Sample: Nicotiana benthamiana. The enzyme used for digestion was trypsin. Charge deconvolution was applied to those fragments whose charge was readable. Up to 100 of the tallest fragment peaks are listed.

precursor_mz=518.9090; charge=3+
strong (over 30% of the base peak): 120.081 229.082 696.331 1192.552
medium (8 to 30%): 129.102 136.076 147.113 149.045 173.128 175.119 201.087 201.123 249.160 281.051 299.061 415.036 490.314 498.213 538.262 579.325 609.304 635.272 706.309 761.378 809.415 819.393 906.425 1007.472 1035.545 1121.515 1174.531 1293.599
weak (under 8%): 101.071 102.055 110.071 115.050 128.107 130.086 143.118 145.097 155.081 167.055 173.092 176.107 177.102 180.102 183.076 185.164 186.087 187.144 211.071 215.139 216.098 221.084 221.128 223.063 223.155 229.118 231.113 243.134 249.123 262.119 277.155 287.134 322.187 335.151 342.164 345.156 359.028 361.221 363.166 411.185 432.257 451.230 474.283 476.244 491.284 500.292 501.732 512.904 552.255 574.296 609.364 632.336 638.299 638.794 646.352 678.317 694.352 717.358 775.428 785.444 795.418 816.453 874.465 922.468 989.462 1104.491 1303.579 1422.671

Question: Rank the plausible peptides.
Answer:
#1 GGFTANTSLAHYC(cam)R (prob. 99%)

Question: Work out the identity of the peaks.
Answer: 110.071 = Imm-H | 115.050 = b2 | 120.081 = Imm-F | 136.076 = Imm-Y | 145.097 = internal TA-28 | 155.081 = internal TA-18 | 173.092 = internal TA | 173.128 = internal SL-28 | 175.119 = y1 | 186.087 = internal AN | 201.123 = internal SL | 216.098 = internal NT | 221.128 = internal FT-28 | 231.113 = internal FT-18 | 249.123 = internal FT | 262.119 = b3 | 287.134 = internal TAN | 322.187 = internal LAH | 335.151 = y2 | 345.156 = b4-18 | 363.166 = b4 | 498.213 = y3 | 512.904 = p-18^3+ | 552.255 = y9-18^2+ | 635.272 = y4 | 638.299 = y11-18^2+ | 638.794 = y11-17^2+ | 706.309 = y5 | 819.393 = y6 | 906.425 = y7 | 989.462 = y8-18 | 1007.472 = y8 | 1104.491 = y9-17 | 1121.515 = y9 | 1192.552 = y10 | 1293.599 = y11

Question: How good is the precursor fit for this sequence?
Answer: Calc. m/z 518.9088, error +0.4 ppm.

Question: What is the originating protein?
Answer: Ribulose bisphosphate carboxylase large chain (rbcL, Q3C1J4, Nicotiana sylvestris), residues 272 to 285.

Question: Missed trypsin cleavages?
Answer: None.